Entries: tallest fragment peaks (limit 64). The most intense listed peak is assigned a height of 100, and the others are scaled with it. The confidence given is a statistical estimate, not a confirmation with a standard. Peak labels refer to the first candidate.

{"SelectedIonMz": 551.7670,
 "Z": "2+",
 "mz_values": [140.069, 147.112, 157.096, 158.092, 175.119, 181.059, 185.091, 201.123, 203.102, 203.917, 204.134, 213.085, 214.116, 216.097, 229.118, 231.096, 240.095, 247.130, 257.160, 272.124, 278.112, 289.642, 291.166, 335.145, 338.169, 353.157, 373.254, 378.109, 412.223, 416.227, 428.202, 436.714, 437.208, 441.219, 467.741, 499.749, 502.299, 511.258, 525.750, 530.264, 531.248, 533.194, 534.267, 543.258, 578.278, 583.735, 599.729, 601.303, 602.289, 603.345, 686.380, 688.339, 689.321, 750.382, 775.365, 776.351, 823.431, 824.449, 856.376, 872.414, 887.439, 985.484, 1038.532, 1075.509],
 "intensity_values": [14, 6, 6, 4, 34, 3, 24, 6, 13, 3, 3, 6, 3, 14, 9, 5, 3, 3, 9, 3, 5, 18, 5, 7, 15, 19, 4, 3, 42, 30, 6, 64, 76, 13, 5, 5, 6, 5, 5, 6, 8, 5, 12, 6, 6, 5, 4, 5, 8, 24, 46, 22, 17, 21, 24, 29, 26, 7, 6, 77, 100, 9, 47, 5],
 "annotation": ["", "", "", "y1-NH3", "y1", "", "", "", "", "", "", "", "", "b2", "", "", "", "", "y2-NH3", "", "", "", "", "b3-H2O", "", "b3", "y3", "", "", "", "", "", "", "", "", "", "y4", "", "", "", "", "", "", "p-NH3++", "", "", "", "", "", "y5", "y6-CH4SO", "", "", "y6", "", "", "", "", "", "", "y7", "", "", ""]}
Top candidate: SQHM[+15.9949]TEVVR
Estimated probability: 99%
Cleavages seen: 6 of 8 | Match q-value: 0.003 | Precursor neutral mass: 1101.519 Da | Cleavage: one end was not made by the enzyme | Residues the ladder does not order: S1-Q2

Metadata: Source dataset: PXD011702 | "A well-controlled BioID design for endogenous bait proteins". Biological source: Homo sapiens. Experimental condition: strain: HCT116; material: cells; treatment: doxorubicin and biotin; dose: doxorubicin 1 µM; biotin 50 µM; time: 24 h; medium: McCoy's 5A with dialyzed FBS; extract: streptavidin enrichment of biotinylated proteins. Cleaved with trypsin. Instrument = Q Exactive. Multiply charged fragments may be listed at their singly charged m/z, since the data were charge-deconvoluted.